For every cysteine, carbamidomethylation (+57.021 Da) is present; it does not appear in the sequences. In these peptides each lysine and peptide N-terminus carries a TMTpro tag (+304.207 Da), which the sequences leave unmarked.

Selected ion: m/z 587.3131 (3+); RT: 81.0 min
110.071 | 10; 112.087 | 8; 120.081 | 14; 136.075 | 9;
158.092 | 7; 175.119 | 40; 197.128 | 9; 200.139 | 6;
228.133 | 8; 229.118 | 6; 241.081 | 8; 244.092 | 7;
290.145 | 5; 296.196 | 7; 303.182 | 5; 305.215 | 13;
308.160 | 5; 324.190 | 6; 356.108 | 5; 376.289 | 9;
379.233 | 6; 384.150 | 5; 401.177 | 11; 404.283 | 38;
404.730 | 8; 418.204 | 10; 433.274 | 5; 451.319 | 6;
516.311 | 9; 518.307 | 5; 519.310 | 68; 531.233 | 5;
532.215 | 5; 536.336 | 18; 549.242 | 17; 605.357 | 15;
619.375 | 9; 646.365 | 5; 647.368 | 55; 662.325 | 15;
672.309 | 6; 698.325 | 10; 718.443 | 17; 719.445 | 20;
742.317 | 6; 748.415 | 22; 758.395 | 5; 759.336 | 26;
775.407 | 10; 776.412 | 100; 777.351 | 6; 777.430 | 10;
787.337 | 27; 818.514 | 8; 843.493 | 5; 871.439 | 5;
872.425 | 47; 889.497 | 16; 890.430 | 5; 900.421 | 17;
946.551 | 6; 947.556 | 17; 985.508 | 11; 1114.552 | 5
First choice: no confident match

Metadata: This one is from Homo sapiens. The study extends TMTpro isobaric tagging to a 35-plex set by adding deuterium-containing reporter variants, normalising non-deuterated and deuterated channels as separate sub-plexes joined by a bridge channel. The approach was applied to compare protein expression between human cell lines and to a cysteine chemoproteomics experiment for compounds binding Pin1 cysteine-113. Proteins were subjected to digestion with trypsin. Tandem mass spectra were obtained by HCD.